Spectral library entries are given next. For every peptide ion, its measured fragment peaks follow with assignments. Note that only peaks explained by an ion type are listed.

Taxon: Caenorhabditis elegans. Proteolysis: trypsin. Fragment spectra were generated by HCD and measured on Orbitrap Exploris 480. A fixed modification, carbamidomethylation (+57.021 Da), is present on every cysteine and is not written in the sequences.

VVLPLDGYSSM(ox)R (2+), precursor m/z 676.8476
136.076 18 imm(Y)
158.093 9 y1-NH3
171.148 53 a2
175.119 13 y1
183.148 43 internal LP-CO
199.143 100 b2
211.143 29 internal LP
286.140 17 internal LDG
312.229 9 b3
521.234 94 y9 2+
577.778 26 y10 2+
652.302 10 y6-CH4SO
716.296 19 y6
831.326 42 y7
944.422 24 y8
977.462 63 y9-CH4SO
1041.462 84 y9
1154.550 11 y10
Confidence: 99%

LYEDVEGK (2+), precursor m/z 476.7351
129.102 64 y1-H2O
130.086 14 y1-NH3
136.075 100 imm(Y)
147.112 21 y1
204.134 36 y2
249.159 80 a2
315.166 14 y3-H2O
333.175 20 y3
432.243 18 y4
547.275 21 y5
658.306 20 y6-H2O
676.309 85 y6
839.377 61 y7
Confidence: 99%

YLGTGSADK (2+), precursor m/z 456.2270
129.102 18 y1-H2O
130.086 6 y1-NH3
136.075 100 imm(Y)
143.117 2 internal LG-CO
147.112 10 y1
159.076 2 internal GT
171.112 3 internal LG
249.159 56 a2
262.136 8 y2
277.152 8 b2
333.175 2 y3
477.228 6 y5
578.279 6 y6
617.284 8 y7-H2O
635.296 69 y7
730.372 3 y8-H2O
748.383 17 y8
Confidence: 99%